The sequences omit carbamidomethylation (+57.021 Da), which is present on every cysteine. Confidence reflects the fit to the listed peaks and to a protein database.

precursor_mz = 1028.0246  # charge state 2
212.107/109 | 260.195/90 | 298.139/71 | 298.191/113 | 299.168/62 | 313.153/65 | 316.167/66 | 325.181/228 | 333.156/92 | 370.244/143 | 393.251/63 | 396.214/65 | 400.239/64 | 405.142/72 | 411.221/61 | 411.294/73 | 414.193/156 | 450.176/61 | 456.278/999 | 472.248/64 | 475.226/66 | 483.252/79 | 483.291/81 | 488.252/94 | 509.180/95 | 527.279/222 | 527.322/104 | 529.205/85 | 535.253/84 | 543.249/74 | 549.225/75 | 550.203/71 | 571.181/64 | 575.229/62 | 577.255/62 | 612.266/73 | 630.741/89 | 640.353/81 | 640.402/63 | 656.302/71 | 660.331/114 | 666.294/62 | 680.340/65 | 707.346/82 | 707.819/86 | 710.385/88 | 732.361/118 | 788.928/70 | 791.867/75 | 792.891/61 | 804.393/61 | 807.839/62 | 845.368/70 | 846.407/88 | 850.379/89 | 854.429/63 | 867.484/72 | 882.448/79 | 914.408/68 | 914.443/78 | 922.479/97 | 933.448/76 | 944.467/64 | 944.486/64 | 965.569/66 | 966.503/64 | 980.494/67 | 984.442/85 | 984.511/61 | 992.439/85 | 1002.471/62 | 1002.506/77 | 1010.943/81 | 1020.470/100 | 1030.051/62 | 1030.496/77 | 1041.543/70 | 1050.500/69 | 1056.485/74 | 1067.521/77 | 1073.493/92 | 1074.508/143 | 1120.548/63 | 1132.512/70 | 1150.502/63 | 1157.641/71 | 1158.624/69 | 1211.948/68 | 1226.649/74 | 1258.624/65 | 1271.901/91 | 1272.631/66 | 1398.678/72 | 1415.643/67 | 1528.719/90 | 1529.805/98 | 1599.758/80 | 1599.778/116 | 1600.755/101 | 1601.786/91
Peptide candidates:
1. ALNVEPDGTGLTCSLAPNIL: 85%
Mods: only the fixed ones
Elemental formula: C88H147N23O31S
Calculated monoisotopic mass: 2054.0354 Da
Error: -0.4 ppm
Bonds covered: 7 of 19
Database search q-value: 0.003
Taxon: Mus musculus
Precursor neutral mass: 2054.035 Da
Specificity: one end was not made by the enzyme
Assigned peaks: 299.168 -> b3, 456.278 -> y4, 527.279 -> b5, 527.322 -> y5, 640.402 -> y6, 1050.500 -> b11-NH3, 1067.521 -> b11, 1158.624 -> y11, 1415.643 -> b14, 1528.719 -> b15, 1599.778 -> b16

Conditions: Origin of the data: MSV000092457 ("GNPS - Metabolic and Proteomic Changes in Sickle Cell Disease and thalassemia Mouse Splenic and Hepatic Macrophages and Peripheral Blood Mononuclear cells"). The origin of the sample is Mus musculus. The sample: material: spleen macrophages; health: beta-thalassemia; genotype: Hbbth3/+ (heterozygous beta1/beta2 globin deletion). Enzyme: trypsin. Instrument = timsTOF Pro 2.